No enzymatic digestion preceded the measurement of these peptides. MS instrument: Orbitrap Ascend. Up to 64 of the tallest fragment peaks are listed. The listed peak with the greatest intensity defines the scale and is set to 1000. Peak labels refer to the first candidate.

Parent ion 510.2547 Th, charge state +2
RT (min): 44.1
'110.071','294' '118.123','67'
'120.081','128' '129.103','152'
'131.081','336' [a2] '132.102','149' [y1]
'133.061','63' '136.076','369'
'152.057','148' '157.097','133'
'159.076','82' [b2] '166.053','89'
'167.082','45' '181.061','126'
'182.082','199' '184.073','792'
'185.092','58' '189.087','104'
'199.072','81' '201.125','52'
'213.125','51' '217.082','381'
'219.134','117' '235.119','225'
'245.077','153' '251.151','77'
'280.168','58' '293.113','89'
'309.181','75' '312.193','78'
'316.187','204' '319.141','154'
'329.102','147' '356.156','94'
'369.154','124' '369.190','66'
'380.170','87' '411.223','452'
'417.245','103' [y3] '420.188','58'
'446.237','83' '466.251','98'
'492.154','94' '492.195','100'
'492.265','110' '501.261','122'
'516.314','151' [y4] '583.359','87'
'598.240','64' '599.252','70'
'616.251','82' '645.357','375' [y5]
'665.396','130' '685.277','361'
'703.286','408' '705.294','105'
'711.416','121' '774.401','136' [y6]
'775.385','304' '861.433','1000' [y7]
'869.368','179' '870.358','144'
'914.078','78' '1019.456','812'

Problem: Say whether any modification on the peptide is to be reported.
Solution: No reportable modification.

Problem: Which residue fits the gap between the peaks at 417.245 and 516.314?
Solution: The residue matching the gap of 99.069 is valine (V), residue mass 99.068.

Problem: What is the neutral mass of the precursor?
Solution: By the relation M = (m/z − 1.00728) × 2, M is 1018.495 Da.

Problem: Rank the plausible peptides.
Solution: SASEEVREL
How sure: secure

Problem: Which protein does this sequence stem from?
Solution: Calcineurin B homologous protein 3 (TESC, Q96BS2), residues 6 to 14.